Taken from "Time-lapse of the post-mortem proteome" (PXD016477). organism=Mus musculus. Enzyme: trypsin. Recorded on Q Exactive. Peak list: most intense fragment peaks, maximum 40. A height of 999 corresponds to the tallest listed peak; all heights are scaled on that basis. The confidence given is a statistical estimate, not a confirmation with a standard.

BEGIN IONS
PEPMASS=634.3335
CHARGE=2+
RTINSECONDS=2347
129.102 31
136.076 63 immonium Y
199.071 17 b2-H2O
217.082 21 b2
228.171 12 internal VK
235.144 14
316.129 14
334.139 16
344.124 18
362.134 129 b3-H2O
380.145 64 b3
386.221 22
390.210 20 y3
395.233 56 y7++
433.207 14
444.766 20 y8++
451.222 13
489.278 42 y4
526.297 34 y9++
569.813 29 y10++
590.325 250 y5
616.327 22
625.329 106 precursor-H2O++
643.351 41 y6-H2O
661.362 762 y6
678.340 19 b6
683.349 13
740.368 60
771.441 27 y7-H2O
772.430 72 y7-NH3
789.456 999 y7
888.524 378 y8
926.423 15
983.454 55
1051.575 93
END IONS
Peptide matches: {"ESYVKATVQSR": "secure, 99%"}
Formula: C54H90N16O19
Monoisotopic mass: 1266.6568 Da
Precursor mass error: -3.4 ppm
Bond coverage: 8 of 10
Source protein: Myosin-4 (Myh4, Q5SX39)
Residues: 45-55
Neutral mass: 1266.652 Da